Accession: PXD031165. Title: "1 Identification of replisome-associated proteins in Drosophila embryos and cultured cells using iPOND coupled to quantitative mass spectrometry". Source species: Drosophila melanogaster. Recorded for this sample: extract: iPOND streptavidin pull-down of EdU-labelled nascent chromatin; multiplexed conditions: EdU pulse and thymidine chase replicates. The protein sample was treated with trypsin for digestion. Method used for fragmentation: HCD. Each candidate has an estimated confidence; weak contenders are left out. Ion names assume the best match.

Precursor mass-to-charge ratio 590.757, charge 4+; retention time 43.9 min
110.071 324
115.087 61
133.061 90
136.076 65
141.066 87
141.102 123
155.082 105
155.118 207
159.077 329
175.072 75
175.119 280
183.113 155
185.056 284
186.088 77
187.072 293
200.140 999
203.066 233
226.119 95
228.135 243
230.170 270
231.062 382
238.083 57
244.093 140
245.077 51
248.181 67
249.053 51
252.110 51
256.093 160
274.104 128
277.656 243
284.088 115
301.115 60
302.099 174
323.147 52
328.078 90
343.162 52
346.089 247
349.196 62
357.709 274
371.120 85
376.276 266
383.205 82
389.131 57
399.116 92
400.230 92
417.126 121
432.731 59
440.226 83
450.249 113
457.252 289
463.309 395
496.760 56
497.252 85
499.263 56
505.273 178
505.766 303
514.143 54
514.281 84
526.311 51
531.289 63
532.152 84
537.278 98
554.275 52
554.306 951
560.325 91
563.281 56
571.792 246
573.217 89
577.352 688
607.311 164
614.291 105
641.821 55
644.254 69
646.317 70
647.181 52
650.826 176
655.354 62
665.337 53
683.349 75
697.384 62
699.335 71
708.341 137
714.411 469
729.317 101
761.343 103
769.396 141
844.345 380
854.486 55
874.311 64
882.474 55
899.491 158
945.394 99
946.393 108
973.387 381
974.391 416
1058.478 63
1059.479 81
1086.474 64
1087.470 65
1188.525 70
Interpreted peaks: imm. H at 110.07; a(2) at 200.14; b(2) at 228.14; whole tag at 230.17; int(ADS-H2O) at 256.09; int(ADS) at 274.10; int(DQG) at 301.12; int(DDA) at 302.10; int(GQH) at 323.15; b(3) at 343.16; int(DDD) at 346.09; y(4)-NH3²⁺ at 349.20; y(4)²⁺ at 357.71; y(1) at 376.28; int(DADS) at 389.13; int(DDDA) at 417.13; y(6)²⁺ at 450.25; y(2) at 463.31; y(7)-H2O²⁺ at 505.27; y(7)-NH3²⁺ at 505.77; y(7)²⁺ at 514.28; y(3)-NH3 at 560.33; y(8)-NH3²⁺ at 563.28; y(8)²⁺ at 571.79; b(5) at 573.22; y(3) at 577.35; y(9)²⁺ at 607.31; y(10)-H2O²⁺ at 641.82; b(6) at 644.25; y(10)²⁺ at 650.83; y(4)-NH3 at 697.38; y(11)-H2O²⁺ at 699.34; y(11)²⁺ at 708.34; y(4) at 714.41; b(8) at 874.31; y(6) at 899.49
Likeliest peptide: NIDDDADDADSADQGQHNSK(tmt) [0.99]
Formula: C89[13C]4H143N28[15N]O43
Calculated monoisotopic mass: 2358.9999 Da
Backbone bonds with an ion: 15 of 19
Source protein: Chromosomal protein D1 (D1, P22058)